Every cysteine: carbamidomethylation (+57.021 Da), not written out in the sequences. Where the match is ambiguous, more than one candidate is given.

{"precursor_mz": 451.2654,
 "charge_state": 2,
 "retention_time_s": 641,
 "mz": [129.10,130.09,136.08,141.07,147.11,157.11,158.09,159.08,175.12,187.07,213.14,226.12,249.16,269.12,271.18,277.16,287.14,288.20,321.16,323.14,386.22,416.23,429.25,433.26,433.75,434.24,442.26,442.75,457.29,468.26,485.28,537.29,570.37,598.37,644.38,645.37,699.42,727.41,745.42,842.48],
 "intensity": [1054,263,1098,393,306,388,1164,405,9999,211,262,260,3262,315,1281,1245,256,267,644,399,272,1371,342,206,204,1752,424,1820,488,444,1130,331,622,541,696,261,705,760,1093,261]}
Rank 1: RTGAVIER (near certain)
Modified residues: none | Explained intensity: 58% | Bonds covered: 6 of 7 | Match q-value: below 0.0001 | Source protein: Elongation factor P (efp, Q2RI92) | Organism: Moorella thermoacetica | Precursor neutral mass: 900.516 Da
Marked peaks:
m/z 141.07: int. TG-H2O
m/z 157.11: y1-H2O
m/z 158.09: y1-NH3
m/z 159.08: int. TG
m/z 175.12: y1
m/z 287.14: y2-NH3
m/z 386.22: b4
m/z 442.26: parent-H2O++
m/z 442.75: parent-NH3++
m/z 457.29: a5
m/z 468.26: b5-NH3
m/z 485.28: b5
m/z 570.37: a6
m/z 598.37: b6
m/z 644.38: y6
m/z 699.42: a7
m/z 727.41: b7
m/z 745.42: y7

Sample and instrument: The sample under study is from Moorella thermoacetica ATCC 39073. Conditions of this sample: strain: ATCC 39073. enzyme=trypsin. Run on Orbitrap Fusion Lumos, fragmented with HCD.